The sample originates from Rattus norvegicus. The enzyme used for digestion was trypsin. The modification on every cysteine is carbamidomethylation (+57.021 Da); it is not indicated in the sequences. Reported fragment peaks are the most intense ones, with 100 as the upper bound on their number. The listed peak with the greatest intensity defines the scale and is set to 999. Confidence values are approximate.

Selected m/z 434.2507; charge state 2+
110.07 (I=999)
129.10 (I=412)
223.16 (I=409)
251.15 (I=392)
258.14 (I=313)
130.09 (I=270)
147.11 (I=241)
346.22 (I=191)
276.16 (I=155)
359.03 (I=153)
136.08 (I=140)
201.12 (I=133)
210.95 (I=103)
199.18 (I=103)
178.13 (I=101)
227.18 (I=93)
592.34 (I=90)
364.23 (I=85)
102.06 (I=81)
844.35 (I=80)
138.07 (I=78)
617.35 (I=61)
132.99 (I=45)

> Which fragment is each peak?
m/z 147.11: y1
m/z 276.16: y2
m/z 617.35: y5
m/z 251.15: b2
m/z 364.23: b3
m/z 592.34: b5
m/z 129.10: y1-H2O
m/z 130.09: y1-NH3
m/z 258.14: y2-H2O
m/z 346.22: b3-H2O
m/z 223.16: a2
m/z 199.18: internal LI-CO
m/z 227.18: internal LI
m/z 102.06: immonium E
m/z 110.07: immonium H

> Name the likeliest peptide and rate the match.
HLILDEK
Estimated confidence: confident
Alternative assignments: -

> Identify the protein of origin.
Beta-glucuronidase (Gusb, P06760), residues 566 to 572.

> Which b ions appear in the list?
b2, b3 and b5.

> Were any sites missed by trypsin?
None were missed.

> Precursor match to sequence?
The theoretical value, m/z 434.2504, yields a relative error of +0.8 ppm.